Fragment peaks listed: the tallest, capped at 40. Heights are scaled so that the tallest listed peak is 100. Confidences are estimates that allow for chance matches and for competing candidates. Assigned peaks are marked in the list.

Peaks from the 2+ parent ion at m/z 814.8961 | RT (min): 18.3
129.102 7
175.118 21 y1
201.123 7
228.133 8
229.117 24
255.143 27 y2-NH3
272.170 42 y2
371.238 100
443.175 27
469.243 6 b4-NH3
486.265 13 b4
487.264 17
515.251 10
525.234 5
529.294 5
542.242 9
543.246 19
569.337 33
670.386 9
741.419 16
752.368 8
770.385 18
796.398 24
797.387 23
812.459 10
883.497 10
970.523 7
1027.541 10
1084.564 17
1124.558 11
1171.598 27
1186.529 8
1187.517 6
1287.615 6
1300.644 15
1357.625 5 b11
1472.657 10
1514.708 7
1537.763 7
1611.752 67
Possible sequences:
* RSLEYYTVAC[+57.0215]NPR [0.90]
Theoretical neutral mass: 1627.7777 Da | Mass error: -0.0 ppm | Backbone bonds with an ion: 3 of 12 | Precursor neutral mass: 1627.778 Da | Residues the ladder does not order: R1-E4, Y5-N11

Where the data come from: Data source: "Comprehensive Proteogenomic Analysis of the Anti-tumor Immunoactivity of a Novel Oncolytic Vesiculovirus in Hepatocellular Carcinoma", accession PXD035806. Source organism: Mus musculus. Recorded for this sample: extract: FFPE tissue, SDS lysis, FASP trypsin digestion. Digestion was done with trypsin. The data come from Orbitrap Exploris 480.